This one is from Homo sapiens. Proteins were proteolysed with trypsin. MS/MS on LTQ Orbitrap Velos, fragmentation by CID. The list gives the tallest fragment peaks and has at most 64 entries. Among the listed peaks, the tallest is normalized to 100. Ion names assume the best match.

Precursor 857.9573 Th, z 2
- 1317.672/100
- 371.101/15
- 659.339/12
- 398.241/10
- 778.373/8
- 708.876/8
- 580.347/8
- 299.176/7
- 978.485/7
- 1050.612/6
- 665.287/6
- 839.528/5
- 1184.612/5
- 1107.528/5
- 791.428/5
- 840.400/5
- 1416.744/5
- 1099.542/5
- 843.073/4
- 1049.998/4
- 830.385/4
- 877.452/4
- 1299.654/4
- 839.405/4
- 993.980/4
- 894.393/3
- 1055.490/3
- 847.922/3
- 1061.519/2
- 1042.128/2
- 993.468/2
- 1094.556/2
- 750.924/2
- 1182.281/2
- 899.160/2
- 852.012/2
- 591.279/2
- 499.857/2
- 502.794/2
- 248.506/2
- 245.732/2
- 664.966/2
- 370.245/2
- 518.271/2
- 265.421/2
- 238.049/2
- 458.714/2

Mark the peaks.
665.287 -> y5+, 778.373 -> y6+ +L, 877.452 -> y7+ +V, 978.485 -> y8+ +T, 1107.528 -> y9+ +E, 1317.672 -> y11+ +PL, 659.339 -> y11++, 1416.744 -> y12+ +V, 708.876 -> y12++, 299.176 -> b3+ +GQL, 398.241 -> b4+ +V, 1050.612 -> b10+, 791.428 -> b14++, 1299.654 -> y11-H2O+, 370.245 -> a4+

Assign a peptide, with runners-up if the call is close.
GQLVPLETVLDM(+15.99)LRD (0.99)

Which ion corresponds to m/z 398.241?
m/z: 398.241 | Ion: b4+ | Description: the first 4 residues (GQLV), charge 1+

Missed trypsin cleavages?
1, on the C-terminal side of R14.

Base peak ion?
mz=1317.672; ion=y11+; description=the last 11 residues (PLETVLDMLRD), charge 1+